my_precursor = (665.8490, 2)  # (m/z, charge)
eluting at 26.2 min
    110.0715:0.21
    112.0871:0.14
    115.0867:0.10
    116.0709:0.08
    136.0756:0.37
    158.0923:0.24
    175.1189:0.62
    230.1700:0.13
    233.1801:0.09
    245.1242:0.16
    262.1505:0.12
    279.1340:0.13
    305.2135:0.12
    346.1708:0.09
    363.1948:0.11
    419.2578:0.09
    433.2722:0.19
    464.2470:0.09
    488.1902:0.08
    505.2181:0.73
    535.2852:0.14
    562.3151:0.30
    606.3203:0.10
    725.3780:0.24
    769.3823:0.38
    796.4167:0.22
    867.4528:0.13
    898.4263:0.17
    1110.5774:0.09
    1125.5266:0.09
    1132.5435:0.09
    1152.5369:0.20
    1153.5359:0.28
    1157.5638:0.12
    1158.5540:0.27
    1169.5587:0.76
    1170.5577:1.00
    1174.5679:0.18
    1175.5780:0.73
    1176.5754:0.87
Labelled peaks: y1 +R = 175.1189; y2 +S = 262.1505; y3 +T = 363.1948; y4 +T = 464.2470; y5 +A = 535.2852; y6 +A = 606.3203; y7 +Y = 769.3823; y8 +E = 898.4263; b1 +[TMTpro]-Q = 433.2722; b2 +E = 562.3151; b3 +Y = 725.3780; b4 +A = 796.4167; b5 +A = 867.4528; y1-NH3 = 158.0923; y2-NH3 = 245.1242; y3-NH3 = 346.1708; Imm-R-NH3 = 112.0871; Imm-Y = 136.0756; cleaved tag = 305.2135
Sequence: [TMTpro]-QEYAATTSR
Confidence: very high
PTMs: a TMTpro tag on the N-terminus
Monoisotopic mass: 1329.6849 Da
Backbone bonds with an ion: 8 of 8
Protein's organism: Homo sapiens
Residues whose order the peaks leave open: none

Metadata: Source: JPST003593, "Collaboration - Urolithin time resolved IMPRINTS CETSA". Species sampled: Homo sapiens. Conditions of this sample: strain: HEK293; material: cells; fraction: 2. The peptides come from proteins digested with trypsin. Precursors were fragmented using HCD; instrument: Q Exactive.